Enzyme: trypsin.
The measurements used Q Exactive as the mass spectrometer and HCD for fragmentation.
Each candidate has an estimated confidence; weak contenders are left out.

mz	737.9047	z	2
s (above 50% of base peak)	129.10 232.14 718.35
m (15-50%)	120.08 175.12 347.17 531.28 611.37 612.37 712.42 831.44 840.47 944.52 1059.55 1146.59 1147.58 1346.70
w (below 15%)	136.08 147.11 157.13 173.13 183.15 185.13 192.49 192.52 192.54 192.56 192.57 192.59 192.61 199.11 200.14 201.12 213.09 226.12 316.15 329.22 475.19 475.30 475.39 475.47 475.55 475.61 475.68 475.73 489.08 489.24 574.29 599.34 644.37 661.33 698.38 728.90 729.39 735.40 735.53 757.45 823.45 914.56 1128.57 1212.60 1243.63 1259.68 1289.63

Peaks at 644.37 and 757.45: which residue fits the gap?
Gap: 113.08 | Match: leucine or isoleucine (L/I) | Residue mass: 113.08

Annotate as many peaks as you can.
mz,ion
173.13,internal SI-CO
175.12,y1
199.11,b2-NH3
201.12,internal SI
232.14,y2
316.15,internal ISD
329.22,b3
347.17,y3
531.28,b5
574.29,y5
644.37,b6
661.33,y6
718.35,y7
728.90,parent-H2O(2+)
729.39,parent-NH3(2+)
757.45,b7
831.44,y8
944.52,y9
1059.55,y10
1128.57,y11-H2O
1146.59,y11
1259.68,y12
1346.70,y13

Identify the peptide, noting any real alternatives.
KSISDLIGSLNN(deam)GR [very strong]